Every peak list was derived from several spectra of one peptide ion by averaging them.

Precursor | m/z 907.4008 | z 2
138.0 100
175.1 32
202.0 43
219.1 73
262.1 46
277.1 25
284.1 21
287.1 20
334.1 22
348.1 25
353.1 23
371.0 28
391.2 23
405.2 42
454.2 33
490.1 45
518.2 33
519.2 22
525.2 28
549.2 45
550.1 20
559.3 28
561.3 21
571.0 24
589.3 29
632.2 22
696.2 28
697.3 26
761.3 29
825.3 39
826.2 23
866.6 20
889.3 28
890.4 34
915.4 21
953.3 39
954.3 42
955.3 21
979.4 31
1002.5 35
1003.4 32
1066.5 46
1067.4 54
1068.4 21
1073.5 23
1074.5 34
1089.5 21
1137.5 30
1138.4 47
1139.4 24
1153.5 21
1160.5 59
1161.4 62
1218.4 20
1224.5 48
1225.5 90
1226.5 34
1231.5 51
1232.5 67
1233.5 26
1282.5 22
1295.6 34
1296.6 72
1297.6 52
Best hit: AM[Oxidation]EGLASALQ[Deamidated]EM[Oxidation]SAESR
Probability: 99%
Formula: C71H120N20O31S2; Calculated monoisotopic mass: 1812.7870 Da; Explained intensity: 41%; Cleavages seen: 14 of 16
Marked peaks: 175.1 [y1], 219.1 [b2], 262.1 [y2], 348.1 [b3], 391.2 [y3], 405.2 [b4], 518.2 [b5], 525.2 [y9-H2O++], 549.2 [y5], 550.1 [y5 M+1], 589.3 [b6], 696.2 [y6], 825.3 [y7], 826.2 [y7 M+1], 954.3 [y8], 955.3 [y8 M+1], 1067.4 [y9], 1068.4 [y9 M+1], 1138.4 [y10], 1139.4 [y10 M+1], 1225.5 [y11], 1226.5 [y11 M+1], 1296.6 [y12], 1297.6 [y12 M+1]

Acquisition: Sampled organism(s): Zea mays. Spectra were acquired by HCD fragmentation. Fragment masses are of low resolution, good to about 0.5 m/z.